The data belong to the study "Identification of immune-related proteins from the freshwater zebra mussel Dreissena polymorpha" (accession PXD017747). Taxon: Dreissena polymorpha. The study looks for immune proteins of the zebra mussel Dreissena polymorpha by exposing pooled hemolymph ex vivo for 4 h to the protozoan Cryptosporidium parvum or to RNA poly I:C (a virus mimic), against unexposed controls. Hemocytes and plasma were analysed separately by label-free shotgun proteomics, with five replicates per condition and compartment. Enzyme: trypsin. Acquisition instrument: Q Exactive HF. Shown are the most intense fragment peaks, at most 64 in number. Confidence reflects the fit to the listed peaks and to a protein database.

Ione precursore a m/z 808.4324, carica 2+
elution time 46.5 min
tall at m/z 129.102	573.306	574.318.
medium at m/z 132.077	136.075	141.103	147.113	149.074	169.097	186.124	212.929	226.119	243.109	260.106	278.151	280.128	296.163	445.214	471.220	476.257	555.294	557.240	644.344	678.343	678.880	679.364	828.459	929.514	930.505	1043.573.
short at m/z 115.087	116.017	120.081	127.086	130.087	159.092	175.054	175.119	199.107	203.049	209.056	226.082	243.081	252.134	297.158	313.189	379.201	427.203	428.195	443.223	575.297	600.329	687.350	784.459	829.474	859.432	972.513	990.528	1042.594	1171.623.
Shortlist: {"MQK[+57.0215]EITALAPPTMK": "75%"}
Annotation: y(1) +K 147.113, y(2) +M 278.151, y(3) +T 379.201, y(4) +P 476.257, y(5) +P 573.306, y(6) +A 644.344, y(8) +AL 828.459, y(9) +T 929.514, y(10) +I 1042.594, y(12)²⁺ +K[+57.0215]E 678.880, b(2) +MQ 260.106, b(5) +K[+57.0215]EI 687.350, b(7) +TA 859.432, b(8) +L 972.513, y(1)-H2O 129.102, y(1)-NH3 130.087, y(5)-H2O 555.294, b(2)-NH3 243.081, b(3)-NH3 428.195, b(4)-NH3 557.240, AP-CO internal 141.103, AP internal 169.097, PT internal 199.107, PPTM internal 427.203, QK[+57.0215]E internal 443.223